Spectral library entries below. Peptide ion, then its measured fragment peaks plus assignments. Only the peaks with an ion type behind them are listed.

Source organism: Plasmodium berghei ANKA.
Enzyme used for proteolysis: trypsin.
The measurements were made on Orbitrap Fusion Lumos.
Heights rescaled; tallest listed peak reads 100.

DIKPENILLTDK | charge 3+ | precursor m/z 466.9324
147.113 -> 100 y1
589.357 -> 98 y5
476.273 -> 97 y4
129.102 -> 89 y1-H2O
363.189 -> 88 y3
697.354 -> 79 b6
201.124 -> 73 a2
262.140 -> 65 y2
130.086 -> 36 y1-NH3
341.147 -> 33 internal PEN
229.119 -> 31 b2
702.445 -> 27 y6
244.130 -> 27 y2-H2O
211.110 -> 26 b2-H2O
Reliability: 0.99

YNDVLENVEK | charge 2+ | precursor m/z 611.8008
136.076 -> 100 immonium Y
731.397 -> 51 y6
945.493 -> 37 y8
393.142 -> 23 b3
618.312 -> 23 y5
278.114 -> 22 b2
830.463 -> 17 y7
1059.531 -> 16 y9
261.087 -> 14 b2-NH3
489.269 -> 11 y4
147.113 -> 8 y1
376.114 -> 8 b3-NH3
258.146 -> 6 y2-H2O
250.120 -> 6 a2
230.078 -> 6 internal ND
329.146 -> 5 internal NDV
129.102 -> 4 y1-H2O
600.302 -> 4 y5-H2O
130.086 -> 4 y1-NH3
Reliability: 0.99